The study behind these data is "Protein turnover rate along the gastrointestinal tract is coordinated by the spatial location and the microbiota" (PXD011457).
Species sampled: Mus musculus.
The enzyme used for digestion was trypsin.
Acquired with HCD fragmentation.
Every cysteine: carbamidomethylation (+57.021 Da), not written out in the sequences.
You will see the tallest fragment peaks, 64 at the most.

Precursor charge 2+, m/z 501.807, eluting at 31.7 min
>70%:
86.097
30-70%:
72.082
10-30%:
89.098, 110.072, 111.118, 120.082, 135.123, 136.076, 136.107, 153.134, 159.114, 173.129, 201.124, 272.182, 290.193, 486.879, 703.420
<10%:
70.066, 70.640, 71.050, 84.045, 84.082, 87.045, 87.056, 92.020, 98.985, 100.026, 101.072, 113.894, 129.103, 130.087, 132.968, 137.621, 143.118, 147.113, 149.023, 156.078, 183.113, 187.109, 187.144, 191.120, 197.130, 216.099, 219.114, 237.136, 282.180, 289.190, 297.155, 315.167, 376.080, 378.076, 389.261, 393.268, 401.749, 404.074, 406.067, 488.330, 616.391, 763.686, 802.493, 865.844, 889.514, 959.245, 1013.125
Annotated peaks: y1 +K[Label:13C(6)] at 153.134 | y2 +H at 290.193 | y3 +V at 389.261 | y4 +V at 488.330 | y5 +Q at 616.391 | y6 +S at 703.420 | y7 +V at 802.493 | y7^2 at 401.749 | y8 +S at 889.514 | b2 +LS at 201.124 | y1-18 at 135.123 | y1-17 at 136.107 | y2-18 at 272.182 | b2-18 at 183.113 | b3-18 at 282.180 | a2 at 173.129 | int. SV-28 at 159.114 | int. SV at 187.109 | int. SQ at 216.099 | int. VH at 237.136 | int. VSQ-18 at 297.155 | int. VSQ at 315.167 | Imm-V at 72.082 | Imm-Q-17 at 84.045 | Imm-L/I at 86.097 | Imm-Q at 101.072 | Imm-H at 110.072
Sequence: LSVSQVVHK[Label:13C(6)] - 99%
Molecular formula: C38[13C]6H77N13O13
Theoretical neutral mass: 1001.5965 Da
Intensity explained: 67%
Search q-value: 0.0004
Stretches of unproven order: none